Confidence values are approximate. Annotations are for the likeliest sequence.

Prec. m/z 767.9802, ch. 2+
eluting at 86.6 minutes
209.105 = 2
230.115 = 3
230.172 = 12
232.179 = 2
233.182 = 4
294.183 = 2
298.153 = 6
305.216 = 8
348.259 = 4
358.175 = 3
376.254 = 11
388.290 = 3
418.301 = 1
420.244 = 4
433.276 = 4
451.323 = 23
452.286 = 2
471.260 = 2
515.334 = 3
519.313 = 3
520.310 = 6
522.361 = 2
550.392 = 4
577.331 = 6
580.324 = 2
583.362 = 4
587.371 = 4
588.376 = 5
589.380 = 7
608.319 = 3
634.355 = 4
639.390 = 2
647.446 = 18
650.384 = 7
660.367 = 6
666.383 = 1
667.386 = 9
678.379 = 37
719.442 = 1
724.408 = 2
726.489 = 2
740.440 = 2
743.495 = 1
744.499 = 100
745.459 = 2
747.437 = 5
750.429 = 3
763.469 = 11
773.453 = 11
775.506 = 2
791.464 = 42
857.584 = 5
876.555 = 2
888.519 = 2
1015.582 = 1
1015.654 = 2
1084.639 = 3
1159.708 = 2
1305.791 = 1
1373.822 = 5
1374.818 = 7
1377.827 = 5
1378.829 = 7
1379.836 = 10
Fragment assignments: int(PPV) (294.183), tag ion (305.216), a1 (348.259), b1 (376.254), b2 (433.276), y1 (451.323), b3 (520.310), y2 (550.392), b4 (577.331), y3 (647.446), a5 (650.384), b5-H2O (660.367), b5 (678.379), y4-H2O (726.489), y4 (744.499), a6 (763.469), b6-H2O (773.453), b6 (791.464), y5 (857.584), b7 (888.519), y7 (1015.654), b9 (1084.639), y9 (1159.708)
Peptide: (tmtpro)-AGSGTLPPVK(tmtpro) (99%)
Modified residues: a TMTpro tag on the N-terminus and a TMTpro tag on K10; Elemental formula: C57[13C]14H121N13[15N]4O19; Monoisotopic mass: 1533.9376 Da; Matched intensity: 68%; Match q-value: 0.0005; From protein: Brefeldin A-inhibited guanine nucleotide-exchange protein 1 (Arfgef1, G3X9K3); Location: 60-69; Measured neutral mass: 1533.946 Da; Residues whose order the peaks leave open: none

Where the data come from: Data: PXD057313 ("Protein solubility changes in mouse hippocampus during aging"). The sample is from Mus musculus. The sample: run type: fraction series; material: hippocampus; fraction: 6. Digestion protease: trypsin. Mass spectrometer Orbitrap Exploris 480, fragmentation HCD.